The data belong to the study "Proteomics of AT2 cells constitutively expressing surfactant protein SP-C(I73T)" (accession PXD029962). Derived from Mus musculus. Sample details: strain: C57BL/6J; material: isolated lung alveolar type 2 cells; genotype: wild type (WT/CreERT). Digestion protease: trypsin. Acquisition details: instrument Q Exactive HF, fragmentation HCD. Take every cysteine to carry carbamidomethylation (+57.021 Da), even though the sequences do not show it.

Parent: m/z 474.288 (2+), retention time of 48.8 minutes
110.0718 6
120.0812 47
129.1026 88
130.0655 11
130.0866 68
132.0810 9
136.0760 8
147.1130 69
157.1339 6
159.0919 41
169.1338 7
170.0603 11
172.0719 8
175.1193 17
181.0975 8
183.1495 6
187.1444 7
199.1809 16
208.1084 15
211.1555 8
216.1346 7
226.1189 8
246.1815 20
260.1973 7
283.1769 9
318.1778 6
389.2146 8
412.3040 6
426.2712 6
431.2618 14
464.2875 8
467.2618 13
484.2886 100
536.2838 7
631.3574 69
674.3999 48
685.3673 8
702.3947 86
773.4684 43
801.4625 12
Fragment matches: {"y1 +K": 147.11, "y2 +V": 246.18, "y4 +FA": 464.29, "b4": 484.29, "b5 +F": 631.36, "b6 +A": 702.39, "b7 +V": 801.46, "y1-H2O": 129.10, "y1-NH3": 130.09, "b4-NH3": 467.26, "b6-NH3": 685.37, "a6": 674.40, "a7": 773.47, "Imm-F": 120.08}
Proposed sequence: RVIDFAVK
How sure: confident
Chemical formula: C44H74N12O11
Calculated monoisotopic mass: 946.5600 Da
Explained intensity: 72%
Bonds covered: 4 of 7
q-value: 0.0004